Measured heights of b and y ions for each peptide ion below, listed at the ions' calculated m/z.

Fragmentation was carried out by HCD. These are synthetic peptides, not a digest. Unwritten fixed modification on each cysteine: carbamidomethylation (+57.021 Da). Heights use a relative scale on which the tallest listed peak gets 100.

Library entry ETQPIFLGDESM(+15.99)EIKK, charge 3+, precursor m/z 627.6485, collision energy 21
761.89 / 100.0 [y13(2+)]
656.83 / 16.3 [y11(2+)]
825.92 / 7.9 [y14(2+)]
526.75 / 4.9 [y9(2+)]
583.29 / 4.2 [y10(2+)]
713.37 / 4.1 [y12(2+)]
231.10 / 2.3 [b2]
359.16 / 1.9 [b3]

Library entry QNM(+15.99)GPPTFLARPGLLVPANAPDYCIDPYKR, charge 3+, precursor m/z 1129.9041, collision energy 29
563.33 / 100.0 [y4]
840.40 / 47.2 [y14(2+)]
1326.61 / 39.3 [y10]
1679.78 / 29.0 [y14]
663.81 / 21.2 [y10(2+)]
1114.54 / 15.8 [y8]
243.11 / 13.3 [b2]
854.96 / 13.3 [b16(2+)]
390.14 / 11.8 [b3]
175.12 / 11.5 [y1]
805.43 / 9.4 [b15(2+)]
1708.92 / 7.9 [b16]
1397.65 / 7.0 [y11]
791.44 / 6.9 [y6]
1499.78 / 6.6 [y27(2+)]
447.17 / 5.7 [b4]
699.33 / 5.6 [y11(2+)]
951.47 / 5.4 [y7]
1471.27 / 5.0 [y26(2+)]
678.36 / 4.9 [y5]
1229.56 / 4.6 [y9]
748.89 / 4.3 [b14(2+)]
1511.69 / 4.1 [y12]
1193.62 / 4.0 [y21(2+)]
1031.55 / 3.8 [b20(2+)]
889.93 / 3.3 [y15(2+)]
1422.75 / 3.3 [y25(2+)]
756.35 / 3.1 [y12(2+)]
1582.73 / 2.9 [y13]
1323.70 / 2.9 [y23(2+)]
1778.85 / 2.4 [y15]

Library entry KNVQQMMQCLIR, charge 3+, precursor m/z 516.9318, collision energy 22
689.38 / 100.0 [y5]
561.32 / 66.2 [y4]
598.33 / 60.4 [b5]
729.37 / 59.9 [b6]
820.42 / 48.3 [y6]
299.67 / 22.7 [b5(2+)]
710.85 / 21.9 [y11(2+)]
401.29 / 20.5 [y3]
365.19 / 19.3 [b6(2+)]
410.71 / 16.7 [y6(2+)]
175.12 / 15.2 [y1]
860.41 / 15.2 [b7]
345.19 / 14.7 [y5(2+)]
288.20 / 14.6 [y2]
470.27 / 13.5 [b4]
430.71 / 11.9 [b7(2+)]
574.75 / 9.8 [b9(2+)]
494.74 / 9.8 [b8(2+)]
951.46 / 8.8 [y7]
476.23 / 8.0 [y7(2+)]
540.26 / 7.0 [y8(2+)]
342.21 / 6.4 [b3]
281.16 / 6.3 [y4(2+)]
988.47 / 5.4 [b8]
631.30 / 4.8 [b10(2+)]
604.29 / 4.1 [y9(2+)]
653.83 / 2.1 [y10(2+)]
235.64 / 2.1 [b4(2+)]
1079.52 / 1.1 [y8]
243.15 / 0.8 [b2]
201.15 / 0.7 [y3(2+)]

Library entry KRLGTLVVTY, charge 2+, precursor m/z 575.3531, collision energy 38
768.51 / 100.0 [b7]
283.13 / 68.8 [y2]
182.08 / 50.2 [y1]
669.44 / 44.6 [b6]
867.58 / 43.5 [b8]
384.76 / 19.3 [b7(2+)]
335.22 / 10.1 [b6(2+)]
556.36 / 4.9 [b5]
968.63 / 4.8 [b9]
285.20 / 3.1 [b2]
434.29 / 2.8 [b8(2+)]
398.29 / 1.8 [b3]
455.31 / 1.8 [b4]
382.20 / 1.5 [y3]

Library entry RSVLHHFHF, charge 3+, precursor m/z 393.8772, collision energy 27
166.09 / 100.0 [y1]
456.29 / 61.4 [b4]
593.35 / 60.4 [b5]
303.15 / 30.6 [y2]
294.14 / 29.6 [y4(2+)]
507.77 / 28.8 [b8(2+)]
365.71 / 27.2 [b6(2+)]
343.21 / 24.9 [b3]
877.48 / 20.9 [b7]
439.24 / 16.2 [b7(2+)]
362.67 / 15.6 [y5(2+)]
587.27 / 12.0 [y4]
724.33 / 9.7 [y5]

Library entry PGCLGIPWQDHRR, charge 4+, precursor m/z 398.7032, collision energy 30
497.75 / 100.0 [y7(2+)]
485.22 / 32.5 [b5]
234.64 / 28.7 [y3(2+)]
449.23 / 25.6 [y6(2+)]
175.12 / 17.7 [y1]
315.11 / 14.2 [b3]
468.28 / 12.0 [y3]
332.17 / 8.9 [y7(3+)]
356.19 / 6.6 [y5(2+)]
428.20 / 5.2 [b4]
155.08 / 3.5 [b2]
598.30 / 1.9 [b6]
711.36 / 1.8 [y5]
554.29 / 1.4 [y8(2+)]
331.22 / 1.0 [y2]
582.80 / 0.8 [y9(2+)]

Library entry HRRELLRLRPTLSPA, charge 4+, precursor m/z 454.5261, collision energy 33
543.67 / 100.0 [b13(3+)]
187.11 / 70.1 [y2]
514.65 / 22.5 [b12(3+)]
450.27 / 11.2 [b3]
476.96 / 6.7 [b11(3+)]
274.14 / 5.1 [y3]
290.16 / 3.9 [b4(2+)]
427.76 / 3.6 [y8(2+)]
410.93 / 3.1 [b9(3+)]
683.41 / 2.9 [y12(2+)]
375.24 / 1.9 [y10(3+)]
294.17 / 1.7 [b2]
225.64 / 1.2 [b3(2+)]

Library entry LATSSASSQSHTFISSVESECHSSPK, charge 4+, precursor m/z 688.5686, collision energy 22
856.38 / 100.0 [y24(3+)]
185.13 / 33.5 [b2]
822.70 / 32.9 [y23(3+)]
793.69 / 31.1 [y22(3+)]
764.68 / 19.3 [y21(3+)]
880.06 / 17.8 [y25(3+)]
741.00 / 10.2 [y20(3+)]
286.18 / 7.6 [b3]
910.94 / 5.1 [b18(2+)]
711.99 / 4.6 [y19(3+)]
844.36 / 3.1 [y7]
667.29 / 2.7 [y12(2+)]
244.17 / 2.2 [y2]
373.21 / 2.1 [b4]
846.42 / 2.0 [b17(2+)]
1060.44 / 1.9 [y9]
331.20 / 1.8 [y3]
555.29 / 1.7 [y5]
147.11 / 1.5 [y1]
460.24 / 1.4 [b5]
466.20 / 1.4 [y8(2+)]
418.23 / 1.2 [y4]

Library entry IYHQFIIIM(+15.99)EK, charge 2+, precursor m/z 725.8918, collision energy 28
587.82 / 100.0 [y9(2+)]
588.32 / 47.1 [b9(2+)]
414.21 / 36.5 [b3]
909.51 / 26.3 [y7]
1037.57 / 24.7 [y8]
669.35 / 19.6 [y10(2+)]
542.27 / 15.7 [b4]
423.19 / 13.8 [y3]
762.44 / 13.3 [y6]
649.36 / 12.7 [y5]
689.34 / 12.4 [b5]
536.27 / 12.2 [y4]
802.42 / 11.0 [b6]
915.51 / 10.1 [b7]
1174.63 / 9.2 [y9]
1175.63 / 6.6 [b9]
1028.59 / 6.0 [b8]
276.16 / 5.2 [y2]
147.11 / 4.7 [y1]
277.15 / 3.3 [b2]
1304.67 / 1.8 [b10]
519.29 / 1.0 [y8(2+)]
1337.69 / 0.5 [y10]

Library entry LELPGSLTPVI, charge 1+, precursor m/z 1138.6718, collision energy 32
783.46 / 100.0 [y8]
328.22 / 74.6 [y3]
243.13 / 55.6 [b2]
429.27 / 53.8 [y4]
597.32 / 52.1 [b6]
811.46 / 49.9 [b8]
710.41 / 29.1 [b7]
356.22 / 28.3 [b3]
896.55 / 13.5 [y9]
231.17 / 13.5 [y2]
453.27 / 7.0 [b4]
1007.58 / 4.9 [b10]
510.29 / 4.6 [b5]

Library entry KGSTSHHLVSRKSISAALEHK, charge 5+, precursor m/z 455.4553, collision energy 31
526.30 / 100.0 [y4]
284.17 / 73.2 [y2]
597.34 / 69.4 [y5]
413.21 / 62.1 [y3]
559.64 / 53.0 [b16(3+)]
583.32 / 44.8 [b17(3+)]
598.29 / 42.3 [b6]
147.11 / 36.5 [y1]
299.17 / 32.6 [y5(2+)]
668.37 / 29.7 [y6]
368.18 / 28.3 [b7(2+)]
263.65 / 26.0 [y4(2+)]
559.32 / 22.8 [y15(3+)]
424.72 / 16.0 [b8(2+)]
755.40 / 13.8 [y7]
535.97 / 12.7 [b15(3+)]
667.70 / 12.3 [y18(3+)]
513.64 / 11.4 [y14(3+)]
634.02 / 11.4 [y17(3+)]
334.69 / 11.1 [y6(2+)]
713.41 / 10.4 [y13(2+)]
663.88 / 10.0 [y12(2+)]
506.95 / 9.1 [b14(3+)]
475.94 / 8.8 [y13(3+)]
542.31 / 8.5 [y10(2+)]
142.59 / 7.4 [y2(2+)]
838.96 / 5.4 [b16(2+)]
378.21 / 4.9 [y7(2+)]
186.12 / 4.5 [b2]
478.26 / 4.5 [y9(2+)]
469.26 / 4.4 [b13(3+)]
474.26 / 4.2 [b9(2+)]
207.11 / 3.1 [y3(2+)]